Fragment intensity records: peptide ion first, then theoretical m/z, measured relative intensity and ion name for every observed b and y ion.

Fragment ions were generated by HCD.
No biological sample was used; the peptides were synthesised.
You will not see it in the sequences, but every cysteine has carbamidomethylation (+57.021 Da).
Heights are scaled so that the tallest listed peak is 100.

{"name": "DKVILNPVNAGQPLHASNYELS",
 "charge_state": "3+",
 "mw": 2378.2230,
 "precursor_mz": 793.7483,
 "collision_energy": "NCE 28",
 "ions": [[106.050, 12.4, "y1+"], [110.071, 6.6, "H immonium"], [219.134, 64.7, "y2+"], [244.129, 8.5, "b2+"], [343.198, 10.7, "b3+"], [390.734, 10.8, "b7++"], [440.269, 5.5, "b8++"], [456.282, 14.1, "b4+"], [532.809, 7.6, "b10++"], [569.366, 18.0, "b5+"], [683.409, 33.5, "b6+"], [834.465, 8.6, "b16++"], [879.530, 11.9, "b8+"], [935.003, 34.7, "b18++"], [993.573, 7.7, "b9+"], [1016.534, 22.4, "b19++"], [1064.610, 7.5, "b10+"], [1081.055, 100.0, "b20++"], [1130.548, 6.7, "y10+"]]}

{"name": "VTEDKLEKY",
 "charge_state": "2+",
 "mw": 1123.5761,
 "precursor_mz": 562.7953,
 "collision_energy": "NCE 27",
 "ions": [[182.081, 21.5, "y1+"], [201.123, 41.9, "b2+"], [310.176, 20.3, "y2+"], [330.166, 1.3, "b3+"], [398.216, 3.7, "y6++"], [439.219, 6.3, "y3+"], [445.193, 5.7, "b4+"], [462.737, 14.7, "y7++"], [472.258, 17.8, "b8++"], [513.261, 100.0, "y8++"], [552.303, 8.7, "y4+"], [573.288, 3.8, "b5+"], [680.398, 13.1, "y5+"], [686.372, 10.9, "b6+"], [795.425, 27.8, "y6+"], [815.415, 30.3, "b7+"], [924.467, 79.5, "y7+"], [943.509, 11.0, "b8+"], [1025.515, 52.0, "y8+"]]}

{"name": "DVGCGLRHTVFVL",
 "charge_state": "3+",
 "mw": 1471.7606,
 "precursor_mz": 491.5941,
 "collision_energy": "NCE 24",
 "ions": [[132.102, 48.4, "y1+"], [215.103, 12.6, "b2+"], [231.170, 6.8, "y2+"], [272.124, 0.7, "b3+"], [378.239, 1.8, "y3+"], [498.738, 9.3, "b9++"], [548.272, 27.0, "b10++"], [621.806, 100.0, "b11++"], [629.840, 63.8, "y11++"], [671.340, 68.2, "b12++"]]}

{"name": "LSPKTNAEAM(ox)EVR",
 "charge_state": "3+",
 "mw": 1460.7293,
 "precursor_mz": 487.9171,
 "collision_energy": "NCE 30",
 "ions": [[175.119, 7.8, "y1+"], [201.123, 31.1, "b2+"], [274.187, 5.7, "y2+"], [311.155, 6.5, "y5++"], [403.230, 6.3, "y3+"], [550.265, 14.8, "y4+"], [582.788, 8.1, "y10++"], [621.302, 23.2, "y5+"], [631.314, 100.0, "y11++"], [674.830, 22.3, "y12++"], [750.345, 6.9, "y6+"], [1036.473, 7.8, "y9+"]]}

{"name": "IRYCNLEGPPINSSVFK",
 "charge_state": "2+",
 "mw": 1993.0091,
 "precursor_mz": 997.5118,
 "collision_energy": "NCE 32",
 "ions": [[147.113, 28.3, "y1+"], [270.192, 14.7, "b2+"], [294.181, 100.0, "y2+"], [393.250, 17.4, "y3+"], [480.282, 18.3, "y4+"], [552.269, 7.8, "b9++"], [567.314, 19.8, "y5+"], [600.795, 3.9, "b10++"], [657.337, 4.6, "b11++"], [681.357, 21.2, "y6+"], [707.329, 10.1, "b5+"], [714.359, 6.9, "b12++"], [757.875, 12.2, "b13++"], [801.391, 4.2, "b14++"], [820.413, 23.7, "b6+"], [949.456, 75.5, "b7+"], [988.546, 30.0, "y9+"], [1006.477, 58.4, "b8+"], [1045.568, 33.2, "y10+"], [1103.530, 13.0, "b9+"], [1313.667, 26.6, "b11+"], [1427.710, 5.5, "b12+"], [1700.842, 5.0, "b15+"]]}

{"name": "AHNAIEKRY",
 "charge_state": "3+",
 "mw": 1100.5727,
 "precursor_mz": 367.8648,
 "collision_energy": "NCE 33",
 "ions": [[209.103, 52.2, "b2+"], [323.146, 77.8, "b3+"], [338.182, 33.0, "y2+"], [394.183, 57.9, "b4+"], [466.277, 90.3, "y3+"], [595.320, 100.0, "y4+"], [708.404, 20.5, "y5+"]]}

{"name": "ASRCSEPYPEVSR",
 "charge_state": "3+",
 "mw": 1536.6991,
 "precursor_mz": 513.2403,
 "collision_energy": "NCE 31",
 "ions": [[158.092, 0.6, "b3++"], [159.076, 3.7, "b2+"], [175.119, 5.4, "y1+"], [262.151, 1.3, "y2+"], [294.161, 35.3, "y5++"], [315.178, 1.2, "b3+"], [346.145, 3.9, "b6++"], [361.219, 9.3, "y3+"], [375.693, 1.2, "y6++"], [394.671, 29.7, "b7++"], [424.219, 3.3, "y7++"], [475.208, 1.2, "b4+"], [476.203, 4.6, "b8++"], [490.262, 12.0, "y4+"], [562.240, 5.8, "b5+"], [587.315, 100.0, "y5+"], [690.322, 1.2, "y11++"], [691.283, 34.7, "b6+"], [750.378, 5.5, "y6+"], [788.336, 3.5, "b7+"], [847.431, 9.7, "y7+"], [951.399, 13.1, "b8+"]]}

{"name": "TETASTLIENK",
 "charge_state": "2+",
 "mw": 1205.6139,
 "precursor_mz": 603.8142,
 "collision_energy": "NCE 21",
 "ions": [[147.113, 2.3, "y1+"], [231.098, 71.2, "b2+"], [261.156, 8.5, "y2+"], [332.145, 15.3, "b3+"], [390.198, 14.5, "y3+"], [403.182, 6.8, "b4+"], [488.769, 9.2, "y9++"], [490.214, 3.6, "b5+"], [503.282, 12.6, "y4+"], [553.290, 2.6, "y10++"], [591.262, 1.3, "b6+"], [616.366, 9.3, "y5+"], [704.346, 3.9, "b7+"], [717.414, 12.4, "y6+"], [804.446, 33.3, "y7+"], [817.430, 4.4, "b8+"], [875.483, 27.8, "y8+"], [946.473, 2.2, "b9+"], [976.531, 100.0, "y9+"], [1060.516, 0.5, "b10+"], [1105.573, 0.6, "y10+"]]}

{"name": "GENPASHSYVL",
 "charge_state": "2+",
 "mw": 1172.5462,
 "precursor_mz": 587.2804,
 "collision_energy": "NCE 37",
 "ions": [[132.102, 82.4, "y1+"], [187.071, 100.0, "b2+"], [231.170, 44.5, "y2+"], [301.114, 24.9, "b3+"], [398.167, 5.9, "b4+"], [437.227, 3.6, "y8++"], [469.204, 4.2, "b5+"], [472.199, 6.6, "b9++"], [556.236, 11.7, "b6+"], [618.325, 12.6, "y5+"], [693.295, 17.5, "b7+"], [776.394, 5.5, "y7+"], [780.327, 37.6, "b8+"], [873.446, 31.2, "y8+"], [943.390, 40.1, "b9+"], [987.489, 4.1, "y9+"], [1042.459, 11.6, "b10+"]]}

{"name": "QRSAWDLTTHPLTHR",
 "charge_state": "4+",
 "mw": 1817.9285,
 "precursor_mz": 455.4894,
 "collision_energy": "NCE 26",
 "ions": [[175.119, 12.6, "y1+"], [207.116, 1.6, "y3++"], [285.167, 2.0, "b2+"], [312.185, 18.9, "y5++"], [315.161, 11.3, "b5++"], [359.205, 2.5, "y9+++"], [372.199, 7.4, "b3+"], [372.675, 15.5, "b6++"], [380.714, 29.6, "y6++"], [413.226, 9.1, "y3+"], [429.217, 2.0, "b7++"], [431.238, 22.9, "y7++"], [443.236, 63.5, "b4+"], [481.762, 82.4, "y8++"], [526.310, 5.3, "y4+"], [538.304, 72.5, "y9++"], [564.297, 8.3, "y14+++"], [595.817, 95.5, "y10++"], [623.362, 100.0, "y5+"], [629.315, 14.7, "b5+"], [688.857, 7.4, "y11++"], [744.342, 46.2, "b6+"], [760.421, 13.3, "y6+"], [861.469, 7.1, "y7+"], [962.517, 2.5, "y8+"]]}

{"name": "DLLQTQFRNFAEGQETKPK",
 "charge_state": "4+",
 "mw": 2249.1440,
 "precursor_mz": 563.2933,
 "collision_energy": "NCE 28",
 "ions": [[147.113, 5.8, "y1+"], [229.118, 54.9, "b2+"], [244.166, 15.0, "y2+"], [342.202, 10.5, "b3+"], [365.708, 2.4, "y6++"], [372.261, 2.0, "y3+"], [394.219, 11.8, "y7++"], [458.740, 4.6, "y8++"], [470.261, 2.8, "b4+"], [473.308, 7.4, "y4+"], [494.259, 1.7, "y9++"], [501.772, 5.4, "b8++"], [517.935, 4.0, "y13+++"], [558.793, 5.3, "b9++"], [560.622, 6.7, "y14+++"], [567.793, 2.7, "y10++"], [594.304, 47.4, "y15+++"], [602.351, 13.9, "y5+"], [624.815, 2.1, "y11++"], [632.328, 3.1, "b10++"], [636.990, 54.1, "y16+++"], [674.685, 100.0, "y17+++"], [702.865, 4.0, "y12++"], [712.380, 2.6, "y18+++"], [730.409, 7.9, "y6+"], [776.399, 14.6, "y13++"], [787.431, 17.6, "y7+"], [840.429, 13.2, "y14++"], [890.952, 50.0, "y15++"], [916.473, 14.1, "y8+"], [954.982, 5.8, "y16++"], [987.511, 6.0, "y9+"]]}

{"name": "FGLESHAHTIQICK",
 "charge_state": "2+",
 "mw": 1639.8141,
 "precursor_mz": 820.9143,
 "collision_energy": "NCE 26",
 "ions": [[147.113, 9.2, "y1+"], [307.143, 100.0, "y2+"], [420.228, 32.5, "y3+"], [534.256, 7.2, "b5+"], [548.286, 21.7, "y4+"], [554.290, 7.7, "y9++"], [597.806, 35.5, "y10++"], [611.304, 53.5, "b11++"], [661.370, 13.7, "y5+"], [662.327, 23.5, "y11++"], [667.846, 29.1, "b12++"], [671.315, 19.3, "b6+"], [718.869, 21.5, "y12++"], [742.352, 32.2, "b7+"], [747.380, 20.2, "y13++"], [747.862, 47.6, "b13++"], [762.418, 25.0, "y6+"], [879.411, 19.1, "b8+"], [899.477, 35.9, "y7+"], [970.514, 36.2, "y8+"], [980.458, 12.4, "b9+"], [1093.542, 21.2, "b10+"], [1107.573, 23.1, "y9+"], [1194.605, 20.6, "y10+"], [1221.601, 41.9, "b11+"], [1323.647, 7.3, "y11+"], [1334.685, 65.5, "b12+"]]}

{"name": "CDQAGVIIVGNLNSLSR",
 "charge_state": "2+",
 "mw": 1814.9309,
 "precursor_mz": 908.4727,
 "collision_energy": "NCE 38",
 "ions": [[175.119, 29.3, "y1+"], [262.151, 11.8, "y2+"], [276.065, 50.2, "b2+"], [375.235, 5.9, "y3+"], [404.123, 77.4, "b3+"], [462.267, 11.3, "y4+"], [475.161, 16.2, "b4+"], [532.182, 17.8, "b5+"], [576.310, 15.1, "y5+"], [631.250, 14.6, "b6+"], [689.394, 8.8, "y6+"], [744.334, 6.0, "b7+"], [803.437, 12.2, "y7+"], [860.458, 97.3, "y8+"], [959.527, 77.8, "y9+"], [1072.611, 97.2, "y10+"], [1185.695, 100.0, "y11+"], [1284.763, 17.0, "y12+"], [1341.785, 46.2, "y13+"], [1412.822, 17.0, "y14+"], [1540.881, 1.1, "y15+"]]}